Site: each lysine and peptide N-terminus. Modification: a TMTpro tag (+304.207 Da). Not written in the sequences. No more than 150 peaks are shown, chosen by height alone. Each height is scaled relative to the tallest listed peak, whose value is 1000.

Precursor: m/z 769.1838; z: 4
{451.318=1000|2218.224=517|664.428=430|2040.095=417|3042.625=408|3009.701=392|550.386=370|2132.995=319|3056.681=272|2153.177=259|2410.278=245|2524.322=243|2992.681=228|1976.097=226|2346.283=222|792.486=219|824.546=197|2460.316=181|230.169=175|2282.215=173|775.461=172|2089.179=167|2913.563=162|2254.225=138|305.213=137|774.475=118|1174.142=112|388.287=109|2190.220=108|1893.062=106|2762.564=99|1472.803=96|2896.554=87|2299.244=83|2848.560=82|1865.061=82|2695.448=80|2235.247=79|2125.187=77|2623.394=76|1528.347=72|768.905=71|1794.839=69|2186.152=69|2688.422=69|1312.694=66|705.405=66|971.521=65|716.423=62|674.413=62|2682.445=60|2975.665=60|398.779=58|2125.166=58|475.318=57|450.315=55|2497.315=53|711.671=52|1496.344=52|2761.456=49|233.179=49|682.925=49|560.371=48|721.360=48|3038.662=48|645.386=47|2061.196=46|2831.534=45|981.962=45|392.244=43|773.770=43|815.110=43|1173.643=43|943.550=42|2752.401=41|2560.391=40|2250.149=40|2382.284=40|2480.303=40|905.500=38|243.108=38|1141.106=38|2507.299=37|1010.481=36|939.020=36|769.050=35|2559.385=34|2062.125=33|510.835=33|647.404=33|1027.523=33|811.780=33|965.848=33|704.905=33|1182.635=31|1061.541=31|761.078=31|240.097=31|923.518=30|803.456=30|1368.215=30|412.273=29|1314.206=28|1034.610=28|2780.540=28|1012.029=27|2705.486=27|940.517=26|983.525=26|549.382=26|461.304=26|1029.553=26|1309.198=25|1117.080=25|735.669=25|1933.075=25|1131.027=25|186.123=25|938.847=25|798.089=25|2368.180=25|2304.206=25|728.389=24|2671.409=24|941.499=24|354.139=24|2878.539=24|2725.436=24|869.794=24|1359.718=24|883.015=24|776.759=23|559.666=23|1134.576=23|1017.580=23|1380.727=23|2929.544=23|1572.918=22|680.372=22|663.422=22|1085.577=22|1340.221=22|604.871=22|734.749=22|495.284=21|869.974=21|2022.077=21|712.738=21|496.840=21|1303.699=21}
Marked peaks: 305.213 is tag ion | 392.244 is b1 | 451.318 is y1 | 461.304 is b3(2+) | 510.835 is b4(2+) | 550.386 is y2 | 559.666 is b10(3+) | 604.871 is b6(2+) | 647.404 is y3-17 | 664.428 is y3 | 674.413 is b7-17(2+) | 682.925 is b7(2+) | 774.475 is y4-18 | 775.461 is y4-17 | 792.486 is y4 | 824.546 is b2 | 1012.029 is b13-17(2+) | 1017.580 is y6-17 | 1027.523 is y15(2+) | 1034.610 is y6 | 1117.080 is y17-17(2+) | 1572.918 is b9-17 | 1865.061 is a12 | 1893.062 is b12 | 1976.097 is b13-64 | 2022.077 is b13-18 | 2040.095 is b13 | 2089.179 is b14-64 | 2125.187 is a14 | 2153.177 is b14 | 2186.152 is y17-64 | 2218.224 is b15-64 | 2250.149 is y17 | 2254.225 is a15 | 2282.215 is b15 | 2346.283 is b16-64 | 2382.284 is a16 | 2410.278 is b16 | 2460.316 is b17-64 | 2507.299 is b17-17 | 2524.322 is b17 | 2559.385 is b18-64 | 2560.391 is b18-64 13C | 2623.394 is b18 | 2682.445 is y18
Top hit: SKPVTSRPQSSEM[Oxidation]LEQNVK
Est. probability: 0.99
Not ruled out: none close
Mods: oxidation on M13; Formula: C113[13C]21H228N30[15N]6O42S; Explained intensity: 52%; Bonds covered: 14 of 18; Organism: Mus musculus; Observed mass: 3072.706 Da; Residues the ladder does not order: T5-S6, P8-S10, S11-E12

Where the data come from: Sample: Mus musculus. Sample details: strain: C57BL/6J; genotype: wild type; mixed in run: ages 6, 15, 24 and 30 months. Enzymatic digestion was performed using trypsin. The instrument used was Orbitrap Fusion Lumos.